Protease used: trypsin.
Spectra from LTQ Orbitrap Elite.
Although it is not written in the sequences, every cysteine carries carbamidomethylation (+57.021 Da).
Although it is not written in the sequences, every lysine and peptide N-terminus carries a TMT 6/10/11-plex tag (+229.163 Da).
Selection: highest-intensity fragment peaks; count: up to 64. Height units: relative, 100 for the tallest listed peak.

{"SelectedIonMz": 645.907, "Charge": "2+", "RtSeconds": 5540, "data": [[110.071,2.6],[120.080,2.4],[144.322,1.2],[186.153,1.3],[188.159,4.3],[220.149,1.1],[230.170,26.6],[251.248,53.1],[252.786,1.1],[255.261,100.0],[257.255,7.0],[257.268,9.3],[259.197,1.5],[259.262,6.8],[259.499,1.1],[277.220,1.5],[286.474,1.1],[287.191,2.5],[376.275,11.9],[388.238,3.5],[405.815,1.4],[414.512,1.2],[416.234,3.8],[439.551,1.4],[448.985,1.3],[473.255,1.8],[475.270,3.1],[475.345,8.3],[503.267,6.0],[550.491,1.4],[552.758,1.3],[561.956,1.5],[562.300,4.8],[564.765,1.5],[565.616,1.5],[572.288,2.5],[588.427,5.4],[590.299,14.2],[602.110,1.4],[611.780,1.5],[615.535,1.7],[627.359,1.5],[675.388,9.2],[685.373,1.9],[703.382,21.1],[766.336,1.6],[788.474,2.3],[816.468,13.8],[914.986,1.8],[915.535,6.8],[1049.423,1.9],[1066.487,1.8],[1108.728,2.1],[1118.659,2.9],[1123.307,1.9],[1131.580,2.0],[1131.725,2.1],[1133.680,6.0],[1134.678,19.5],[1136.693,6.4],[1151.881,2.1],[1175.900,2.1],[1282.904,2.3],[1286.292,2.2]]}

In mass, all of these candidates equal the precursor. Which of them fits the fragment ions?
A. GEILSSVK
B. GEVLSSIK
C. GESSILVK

The answer is GESSILVK, option C.

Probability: 99%
Labelled peaks:
- y1, 376.275
- y2, 475.345
- y3, 588.427
- b1, 287.191
- b2, 416.234
- b3, 503.267
- b4, 590.299
- b5, 703.382
- b6, 816.468
- b7, 915.535
- b4-H2O, 572.288
- b5-H2O, 685.373
- a1, 259.197
- a2, 388.238
- a3, 475.270
- a4, 562.300
- a5, 675.388
- a6, 788.474
- intact tag, 230.170